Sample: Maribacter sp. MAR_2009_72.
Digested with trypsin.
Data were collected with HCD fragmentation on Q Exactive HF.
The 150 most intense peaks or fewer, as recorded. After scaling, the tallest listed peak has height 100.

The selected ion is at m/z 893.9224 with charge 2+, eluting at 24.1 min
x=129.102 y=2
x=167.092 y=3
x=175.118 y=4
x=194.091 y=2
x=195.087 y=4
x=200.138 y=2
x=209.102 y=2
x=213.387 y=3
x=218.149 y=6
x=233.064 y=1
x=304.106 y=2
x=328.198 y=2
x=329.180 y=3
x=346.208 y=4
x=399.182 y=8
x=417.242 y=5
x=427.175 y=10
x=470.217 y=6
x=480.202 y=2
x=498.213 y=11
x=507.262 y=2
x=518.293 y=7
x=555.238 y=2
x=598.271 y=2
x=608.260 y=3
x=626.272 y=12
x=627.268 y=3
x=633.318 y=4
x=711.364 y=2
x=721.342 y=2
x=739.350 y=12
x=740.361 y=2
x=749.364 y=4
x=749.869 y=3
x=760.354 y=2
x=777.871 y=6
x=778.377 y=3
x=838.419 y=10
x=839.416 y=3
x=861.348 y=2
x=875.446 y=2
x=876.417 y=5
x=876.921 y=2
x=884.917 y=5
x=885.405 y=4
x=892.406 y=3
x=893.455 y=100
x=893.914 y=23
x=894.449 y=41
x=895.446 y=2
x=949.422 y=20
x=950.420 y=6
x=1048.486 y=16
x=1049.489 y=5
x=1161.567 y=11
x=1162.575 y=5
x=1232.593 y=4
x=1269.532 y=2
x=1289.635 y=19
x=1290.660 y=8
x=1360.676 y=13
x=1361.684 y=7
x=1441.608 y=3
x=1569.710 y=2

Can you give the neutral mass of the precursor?
Evaluating 2 × (m/z − 1.00728) gives 1785.830 Da.

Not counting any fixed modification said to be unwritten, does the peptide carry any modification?
No, there is none to report.

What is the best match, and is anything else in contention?
TMGHAGAIVGGSDDTAQAK
Match probability: 99%

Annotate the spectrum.
218.149 y2, 346.208 y3, 417.242 y4, 518.293 y5, 633.318 y6, 949.422 y10, 1048.486 y11, 1161.567 y12, 1232.593 y13, 1289.635 y14, 1360.676 y15, 749.364 y16(2+), 777.871 y17(2+), 427.175 b4, 498.213 b5, 555.238 b6, 626.272 b7, 739.350 b8, 838.419 b9, 1269.532 b14, 1441.608 b16, 1569.710 b17, 129.102 y1-H2O, 200.138 y2-H2O, 328.198 y3-H2O, 329.180 y3-NH3, 480.202 b5-H2O, 608.260 b7-H2O, 721.342 b8-H2O, 399.182 a4, 470.217 a5, 598.271 a7, 884.917 precursor-H2O(2+), 885.405 precursor-NH3(2+), 893.914 precursor(2+), 167.092 GH-CO internal, 195.087 GH internal, 209.102 HA internal, 749.869 y16(2+) 13C, 778.377 y17(2+) 13C, 839.416 b9 13C, 950.420 y10 13C, 1049.489 y11 13C, 1162.575 y12 13C, 1361.684 y15 13C

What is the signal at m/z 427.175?
m/z 427.175 is identified as b4, representing the first 4 residues (TMGH), charge 1+.

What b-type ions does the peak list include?
b4, b5, b6, b7, b8, b9, b14, b16 and b17.